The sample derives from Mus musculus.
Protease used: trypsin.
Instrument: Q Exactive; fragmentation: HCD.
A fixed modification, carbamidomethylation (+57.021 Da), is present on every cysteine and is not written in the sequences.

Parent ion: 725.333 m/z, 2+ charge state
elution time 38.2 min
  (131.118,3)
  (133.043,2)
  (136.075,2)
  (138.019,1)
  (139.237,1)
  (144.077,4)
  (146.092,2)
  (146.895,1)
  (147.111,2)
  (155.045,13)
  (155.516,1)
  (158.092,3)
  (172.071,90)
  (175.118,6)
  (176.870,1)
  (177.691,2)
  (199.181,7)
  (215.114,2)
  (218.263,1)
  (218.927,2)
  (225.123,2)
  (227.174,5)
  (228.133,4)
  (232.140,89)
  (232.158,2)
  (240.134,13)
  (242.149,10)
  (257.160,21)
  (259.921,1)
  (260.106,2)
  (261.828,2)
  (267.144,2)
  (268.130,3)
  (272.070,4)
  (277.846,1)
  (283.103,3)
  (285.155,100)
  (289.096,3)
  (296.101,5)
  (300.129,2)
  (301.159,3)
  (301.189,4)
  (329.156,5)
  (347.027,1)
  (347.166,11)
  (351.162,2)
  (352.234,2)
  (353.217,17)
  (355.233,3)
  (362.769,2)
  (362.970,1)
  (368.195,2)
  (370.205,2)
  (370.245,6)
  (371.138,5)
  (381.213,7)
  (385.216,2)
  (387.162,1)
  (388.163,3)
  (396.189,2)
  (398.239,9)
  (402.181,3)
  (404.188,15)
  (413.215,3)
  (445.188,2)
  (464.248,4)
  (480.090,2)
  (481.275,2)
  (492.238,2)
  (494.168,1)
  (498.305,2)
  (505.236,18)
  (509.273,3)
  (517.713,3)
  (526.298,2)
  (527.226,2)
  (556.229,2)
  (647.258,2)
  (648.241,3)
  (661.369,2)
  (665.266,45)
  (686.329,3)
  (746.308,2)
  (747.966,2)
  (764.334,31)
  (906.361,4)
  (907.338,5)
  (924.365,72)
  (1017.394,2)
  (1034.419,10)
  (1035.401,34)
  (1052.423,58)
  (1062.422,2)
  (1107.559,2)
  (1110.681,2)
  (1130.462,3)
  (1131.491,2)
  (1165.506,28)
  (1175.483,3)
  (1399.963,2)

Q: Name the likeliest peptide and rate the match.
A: {"GNLLQCVCTGN(deam)GR": "99%"}

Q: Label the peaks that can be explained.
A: 175.12: y1; 232.14: y2; 347.17: y3; 404.19: y4; 505.24: y5; 665.27: y6; 764.33: y7; 924.37: y8; 1052.42: y9; 1165.51: y10; 172.07: b2; 285.16: b3; 398.24: b4; 526.30: b5; 686.33: b6; 158.09: y1-NH3; 215.11: y2-NH3; 329.16: y3-H2O; 387.16: y4-NH3; 647.26: y6-H2O; 648.24: y6-NH3; 906.36: y8-H2O; 907.34: y8-NH3; 1034.42: y9-H2O; 1035.40: y9-NH3; 517.71: y9-H2O^2; 155.05: b2-NH3; 267.14: b3-H2O; 268.13: b3-NH3; 381.21: b4-NH3; 509.27: b5-NH3; 144.08: a2; 257.16: a3; 370.25: a4; 498.31: a5; 199.18: LL-CO internal; 227.17: LL internal; 228.13: NL internal; 242.15: LQ internal; 260.11: CV internal; 289.10: QC internal; 355.23: LLQ internal; 388.16: QCV internal; 402.18: LQC internal; 133.04: imm C(cam)

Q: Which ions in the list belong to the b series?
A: b2, b3, b4, b5 and b6.

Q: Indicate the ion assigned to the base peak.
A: m/z 285.155 represents b3, namely the first 3 residues (GNL), charge 1+.